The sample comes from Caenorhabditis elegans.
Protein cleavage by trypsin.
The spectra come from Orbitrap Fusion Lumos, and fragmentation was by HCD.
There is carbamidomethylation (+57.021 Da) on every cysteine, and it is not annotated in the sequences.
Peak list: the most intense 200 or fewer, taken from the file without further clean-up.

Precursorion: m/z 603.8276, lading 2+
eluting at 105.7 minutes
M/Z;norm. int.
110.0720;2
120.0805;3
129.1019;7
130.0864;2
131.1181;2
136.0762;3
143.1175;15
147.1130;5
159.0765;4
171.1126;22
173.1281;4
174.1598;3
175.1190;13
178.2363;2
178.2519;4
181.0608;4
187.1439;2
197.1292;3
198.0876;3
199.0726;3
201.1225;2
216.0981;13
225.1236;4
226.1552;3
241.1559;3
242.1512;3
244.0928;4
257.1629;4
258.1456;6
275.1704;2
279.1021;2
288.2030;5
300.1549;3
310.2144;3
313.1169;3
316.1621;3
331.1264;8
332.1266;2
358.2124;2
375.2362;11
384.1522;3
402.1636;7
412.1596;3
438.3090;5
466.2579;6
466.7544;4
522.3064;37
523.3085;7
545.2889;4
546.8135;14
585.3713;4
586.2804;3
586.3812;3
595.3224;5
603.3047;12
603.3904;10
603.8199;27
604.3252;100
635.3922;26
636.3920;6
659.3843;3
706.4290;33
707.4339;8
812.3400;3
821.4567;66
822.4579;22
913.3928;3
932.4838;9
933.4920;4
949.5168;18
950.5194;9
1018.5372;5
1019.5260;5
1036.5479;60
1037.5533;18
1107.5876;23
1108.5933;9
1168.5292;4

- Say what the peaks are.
  y1 +R = 175.1190; y2 +I = 288.2030; y3 +S = 375.2362; y4 +F = 522.3064; y5 +I = 635.3922; y6 +A = 706.4290; y7 +D = 821.4567; y8 +Q = 949.5168; y9 +S = 1036.5479; y10 +A = 1107.5876; b2 +VA = 171.1126; b3 +S = 258.1456; y3-NH3 = 358.2124; y8-NH3 = 932.4838; y8-H2O 2+ = 466.2579; y9-H2O = 1018.5372; y9-NH3 = 1019.5260; y10-H2O 2+ = 545.2889; a2 = 143.1175; precursor-NH3 2+ = 595.3224; internal AS = 159.0765; internal SI-CO = 173.1281; internal SQ-H2O = 198.0876; internal SI = 201.1225; internal SQ = 216.0981; internal QD = 244.0928; internal DAI = 300.1549; internal SQD-H2O = 313.1169; internal SQD = 331.1264; internal ASQD = 402.1636; immonium F = 120.0805; internal SQD isotope = 332.1266; y4 isotope = 523.3085; y5 isotope = 636.3920; y6 isotope = 707.4339; y7 isotope = 822.4579; y8-NH3 isotope = 933.4920; y8 isotope = 950.5194; y9 isotope = 1037.5533; y10 isotope = 1108.5933

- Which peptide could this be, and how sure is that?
  VASQDAIFSIR, 99%

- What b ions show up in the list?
  b2 and b3.

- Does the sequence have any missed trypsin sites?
  Count: 0.

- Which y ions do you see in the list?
  y1, y2, y3, y4, y5, y6, y7, y8, y9 and y10.